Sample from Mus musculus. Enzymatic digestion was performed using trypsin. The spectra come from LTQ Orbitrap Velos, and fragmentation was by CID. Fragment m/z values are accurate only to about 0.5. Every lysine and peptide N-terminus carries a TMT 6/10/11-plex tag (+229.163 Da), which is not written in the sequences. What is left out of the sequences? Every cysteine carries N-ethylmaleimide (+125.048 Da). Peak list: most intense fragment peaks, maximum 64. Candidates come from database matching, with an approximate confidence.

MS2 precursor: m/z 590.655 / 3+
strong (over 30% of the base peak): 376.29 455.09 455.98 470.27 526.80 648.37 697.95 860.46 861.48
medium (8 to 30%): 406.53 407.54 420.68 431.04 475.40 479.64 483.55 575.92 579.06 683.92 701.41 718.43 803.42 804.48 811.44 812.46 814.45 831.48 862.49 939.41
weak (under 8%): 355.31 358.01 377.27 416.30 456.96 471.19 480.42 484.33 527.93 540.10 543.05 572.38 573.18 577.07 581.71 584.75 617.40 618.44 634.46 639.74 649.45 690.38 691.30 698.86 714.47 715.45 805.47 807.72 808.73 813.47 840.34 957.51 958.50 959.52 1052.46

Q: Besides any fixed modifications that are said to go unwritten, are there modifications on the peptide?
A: The answer is no.

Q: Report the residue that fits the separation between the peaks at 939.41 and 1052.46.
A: The step is 113.05; leucine or isoleucine (L/I) has residue mass 113.08 and matches it.

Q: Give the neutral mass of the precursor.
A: Neutral mass: 1768.943 Da; formula: (m/z − 1.00728) × 3.

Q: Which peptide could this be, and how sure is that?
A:
1) HCNMVLENVK - 99%

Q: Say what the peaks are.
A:
m/z 376.29: y1+
m/z 475.40: y2+
m/z 718.43: y4+
m/z 831.48: y5+
m/z 416.30: y5++
m/z 840.34: b4+
m/z 420.68: b4++
m/z 939.41: b5+
m/z 470.27: b5++
m/z 1052.46: b6+
m/z 526.80: b6++
m/z 648.37: b8++
m/z 697.95: b9++
m/z 572.38: y3-NH3+
m/z 701.41: y4-NH3+
m/z 814.45: y5-NH3+
m/z 377.27: y1+ 13C
m/z 573.18: y3-NH3+ 13C

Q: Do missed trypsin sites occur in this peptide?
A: No, none.

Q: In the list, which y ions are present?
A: y1, y2, y4 and y5.

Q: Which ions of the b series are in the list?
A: b4, b5, b6, b8 and b9.

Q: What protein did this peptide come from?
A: Small nuclear ribonucleoprotein Sm D2 (Snrpd2, P62317), residues 62 to 71.